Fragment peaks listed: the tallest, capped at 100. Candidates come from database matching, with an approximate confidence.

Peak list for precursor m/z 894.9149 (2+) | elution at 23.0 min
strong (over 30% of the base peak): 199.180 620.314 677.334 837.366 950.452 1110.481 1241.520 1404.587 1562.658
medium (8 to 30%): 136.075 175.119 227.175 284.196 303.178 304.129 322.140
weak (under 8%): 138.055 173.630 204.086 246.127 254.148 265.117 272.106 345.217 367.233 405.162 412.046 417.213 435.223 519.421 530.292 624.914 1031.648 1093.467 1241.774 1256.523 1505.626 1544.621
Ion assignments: 175.119 = y1 +R, 303.178 = y2 +Q, 620.314 = y5 +PGY, 677.334 = y6 +G, 837.366 = y7 +C(+57.02), 950.452 = y8 +I, 1110.481 = y9 +C(+57.02), 1241.520 = y10 +M, 1404.587 = y11 +Y, 1505.626 = y12 +T, 1562.658 = y13 +G, 227.175 = b2 +LI, 284.196 = b3 +G, 1093.467 = y9-NH3, 367.233 = b4-H2O, 530.292 = b5-H2O, 199.180 = a2, 265.117 = internal TY, 304.129 = internal GTY-H2O, 322.140 = internal GTY, 405.162 = internal MC(+57.02)I, 435.223 = internal IGTY, 136.075 = immonium Y
Candidate: LIGTYMC(+57.02)IC(+57.02)GPGYQR (0.99)
Modified residues: carbamidomethylation on C7 and carbamidomethylation on C9
Chemical formula: C77H121N21O22S3
Error: -0.3 ppm
Intensity explained: 92%
Backbone bonds with an ion: 11 of 14
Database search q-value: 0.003
Protein match: Fibrillin-1 (FBN1, P35555)
Termini: one end was not made by the enzyme
Order not fixed by the main ion series: P11-Y13

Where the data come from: The sample under study is from Homo sapiens. Sample conditions: strain: HEK293T; material: recombinant protein purified from conditioned medium; genotype: POGLUT2 and POGLUT3 double knockout; protein: FBN1 C-terminal fragment. The digest was prepared with trypsin. Acquisition details: instrument Q Exactive, fragmentation HCD.